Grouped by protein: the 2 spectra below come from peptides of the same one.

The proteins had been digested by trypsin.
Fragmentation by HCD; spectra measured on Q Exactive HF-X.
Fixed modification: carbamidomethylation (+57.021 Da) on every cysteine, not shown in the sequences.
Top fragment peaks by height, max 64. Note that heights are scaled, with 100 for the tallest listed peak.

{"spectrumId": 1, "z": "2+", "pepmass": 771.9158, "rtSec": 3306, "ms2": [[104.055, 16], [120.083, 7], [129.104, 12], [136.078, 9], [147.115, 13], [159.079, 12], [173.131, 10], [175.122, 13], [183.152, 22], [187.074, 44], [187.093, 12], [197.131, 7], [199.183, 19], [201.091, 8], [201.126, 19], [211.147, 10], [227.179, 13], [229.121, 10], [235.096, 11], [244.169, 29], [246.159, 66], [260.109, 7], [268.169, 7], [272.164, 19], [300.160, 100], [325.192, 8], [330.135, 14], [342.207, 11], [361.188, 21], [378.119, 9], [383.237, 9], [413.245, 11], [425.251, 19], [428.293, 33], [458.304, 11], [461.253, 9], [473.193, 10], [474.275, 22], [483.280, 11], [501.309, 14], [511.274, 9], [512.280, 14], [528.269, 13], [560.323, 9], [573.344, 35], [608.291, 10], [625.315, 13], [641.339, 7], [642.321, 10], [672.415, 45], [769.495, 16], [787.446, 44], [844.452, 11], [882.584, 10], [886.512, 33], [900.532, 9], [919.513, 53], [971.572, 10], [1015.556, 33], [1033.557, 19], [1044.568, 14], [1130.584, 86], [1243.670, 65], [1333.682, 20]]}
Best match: DAILDEDVVVIDAR
ID confidence: confident
Fragment annotation:
159.079 a2
175.122 y1
187.074 b2
199.183 int IL-CO
201.126 int LD-CO
227.179 int IL
229.121 int LD
246.159 y2
272.164 a3
300.160 b3
342.207 int ILD
361.188 y3
413.245 b4
473.193 int LDED
474.275 y4
528.269 b5
573.344 y5
672.415 y6
886.512 y8
1015.556 y9
1130.584 y10
1243.670 y11
Likely co-fragmented peptide: EAELQAIPFDPAIK (2+, m/z 771.43): y1 147.115, b2 201.091, b3 330.135, y4 428.293, b6 642.321, y7 787.446, y8 900.532, y9 971.572

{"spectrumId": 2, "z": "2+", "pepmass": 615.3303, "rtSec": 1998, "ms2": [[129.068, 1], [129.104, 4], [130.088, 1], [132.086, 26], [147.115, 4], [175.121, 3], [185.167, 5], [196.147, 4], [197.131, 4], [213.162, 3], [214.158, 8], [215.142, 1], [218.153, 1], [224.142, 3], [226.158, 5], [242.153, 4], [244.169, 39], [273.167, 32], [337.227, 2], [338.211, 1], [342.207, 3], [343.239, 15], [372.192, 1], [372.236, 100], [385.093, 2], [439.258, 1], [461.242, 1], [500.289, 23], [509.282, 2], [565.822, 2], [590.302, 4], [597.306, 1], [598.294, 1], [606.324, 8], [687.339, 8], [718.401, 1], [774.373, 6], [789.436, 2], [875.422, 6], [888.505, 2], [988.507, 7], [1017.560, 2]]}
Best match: QILTSPENEAK
ID confidence: confident
Fragment annotation:
129.104 y1-H2O
130.088 y1-NH3
147.115 y1
214.158 a2
218.153 y2
224.142 b2-H2O
242.153 b2
337.227 b3-H2O
338.211 b3-NH3
439.258 b4-NH3
461.242 y4
606.324 precursor-H2O^2
687.339 y6
774.373 y7
875.422 y8
988.507 y9
Likely co-fragmented peptide: VLEVAKPGMTGK (2+, m/z 615.36): b2 213.162, b3 342.207, y6 590.302, y7 718.401, y8 789.436, y9 888.505, y10 1017.560

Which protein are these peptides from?
tRNA uridine(34) hydroxylase (trhO, A0A2R8A1M9, Carnobacterium divergens).

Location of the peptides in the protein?
DAILDEDVVVIDAR (122-135), QILTSPENEAK (268-278).

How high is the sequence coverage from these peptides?
Of the 321 residues in the protein, the peptides cover 25, or 8%.